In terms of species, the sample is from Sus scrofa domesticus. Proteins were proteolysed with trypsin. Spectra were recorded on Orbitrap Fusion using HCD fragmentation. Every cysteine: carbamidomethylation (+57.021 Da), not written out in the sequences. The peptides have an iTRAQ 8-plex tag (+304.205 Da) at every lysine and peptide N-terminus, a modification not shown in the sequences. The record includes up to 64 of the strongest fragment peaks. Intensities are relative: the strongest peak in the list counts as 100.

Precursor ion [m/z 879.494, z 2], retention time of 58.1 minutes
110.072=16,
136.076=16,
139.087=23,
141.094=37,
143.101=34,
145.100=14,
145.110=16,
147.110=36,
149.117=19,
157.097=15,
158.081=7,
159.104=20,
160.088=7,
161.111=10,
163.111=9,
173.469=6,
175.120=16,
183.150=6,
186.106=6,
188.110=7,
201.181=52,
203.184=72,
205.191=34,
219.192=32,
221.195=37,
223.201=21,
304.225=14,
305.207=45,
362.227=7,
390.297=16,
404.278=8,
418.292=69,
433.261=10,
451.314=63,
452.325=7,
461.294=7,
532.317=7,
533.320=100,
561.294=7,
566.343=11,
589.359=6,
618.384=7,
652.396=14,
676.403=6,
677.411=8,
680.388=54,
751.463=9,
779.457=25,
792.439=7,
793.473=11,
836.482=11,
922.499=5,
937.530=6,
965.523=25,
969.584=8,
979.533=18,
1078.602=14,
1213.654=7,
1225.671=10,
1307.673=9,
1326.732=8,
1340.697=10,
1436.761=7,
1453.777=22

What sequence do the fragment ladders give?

The neutral mass calculated from the precursor m/z 879.494 and charge 2+ is 1756.973 Da.

The y series goes from the C-terminus, and its starting value is water plus a proton (19.018):
y1 451.314: +432.296 = K(+304.21)
y2 566.343: +115.029 = D
y4 793.473: +227.130 = a gap (could be A + R, or L/I + N, or Q + V, in either order)
y5 922.499: +129.026 = E
y6 979.533: +57.034 = G
y8 1225.671: +246.138 = a gap (could be F + V, in either order)
y9 1340.697: +115.026 = D
Final y -> MH+: 417.28 = L/I with the terminal +304.21

b ladder (N-terminus first), start = proton (1.007):
b1 418.292: +417.285 = L/I with the terminal +304.21
b2 533.320: +115.028 = D
b3 680.388: +147.068 = F
b4 779.457: +99.069 = V
b5 836.482: +57.025 = G
b6 965.523: +129.041 = E
b7 1078.602: +113.079 = L/I
b9 1307.673: +229.071 = a gap (could be D + N, in either order)
MH+ minus water minus the last b ion: 432.30 = K(+304.21)

From b 1078.602, y 566.343 and the neutral mass: 114.04 = N

Peptide: IDFVGELNDK | calculated mass: 1756.982 Da. The masses do not tell L from I, so that choice is not read from the ladders.

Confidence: 99%
What each peak is: y1 = 451.314; y2 = 566.343; y4 = 793.473; y5 = 922.499; y6 = 979.533; y8 = 1225.671; y9 = 1340.697; b1 = 418.292; b2 = 533.320; b3 = 680.388; b4 = 779.457; b5 = 836.482; b6 = 965.523; b7 = 1078.602; b9 = 1307.673; a1 = 390.297; a3 = 652.396; a4 = 751.463; a6 = 937.530